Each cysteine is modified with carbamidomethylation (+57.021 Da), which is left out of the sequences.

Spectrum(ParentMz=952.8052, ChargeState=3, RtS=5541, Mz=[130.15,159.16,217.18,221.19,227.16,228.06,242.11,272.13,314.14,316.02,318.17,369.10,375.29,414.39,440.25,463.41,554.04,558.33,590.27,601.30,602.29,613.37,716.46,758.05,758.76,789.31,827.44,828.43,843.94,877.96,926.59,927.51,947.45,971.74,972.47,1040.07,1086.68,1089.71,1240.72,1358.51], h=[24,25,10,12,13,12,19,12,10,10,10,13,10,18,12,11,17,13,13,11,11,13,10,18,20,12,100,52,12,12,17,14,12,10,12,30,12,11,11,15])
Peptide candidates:
1) LRVEDTQEDTDEWSLLVPEAGAVGAR (highly likely)
Modified residues: none
Precursor mass error: +0.0 ppm
Matched intensity: 44%
Bond coverage: 7 of 25
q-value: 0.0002
Protein match: Linear gramicidin synthetase subunit D (mps2, Q3L891)
Order not shown by the fragments: L1-D5, T6-E8, T10-E12, W13-L16, P18-E19, A20-R26
Interpreted peaks:
imm(W)	159.16
a2	242.11
y9^2	414.39
y7	601.30
b5	613.37
b12^2	716.46
y9	827.44
y9 iso1	828.43
b14-H2O^2	843.94
y10	926.59
b8	971.74
b9	1086.68

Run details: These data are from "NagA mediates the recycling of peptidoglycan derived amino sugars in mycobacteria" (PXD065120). The biological material was derived from Mycolicibacterium smegmatis. Experimental condition: material: whole cells; medium: Middlebrook 7H9; time: mid-exponential phase (OD600 0.8); genotype: nagA deletion mutant. Digestion enzyme: trypsin. The mass spectrometer was Orbitrap Fusion. Fragments were measured at unit resolution, so match them within 0.5 m/z.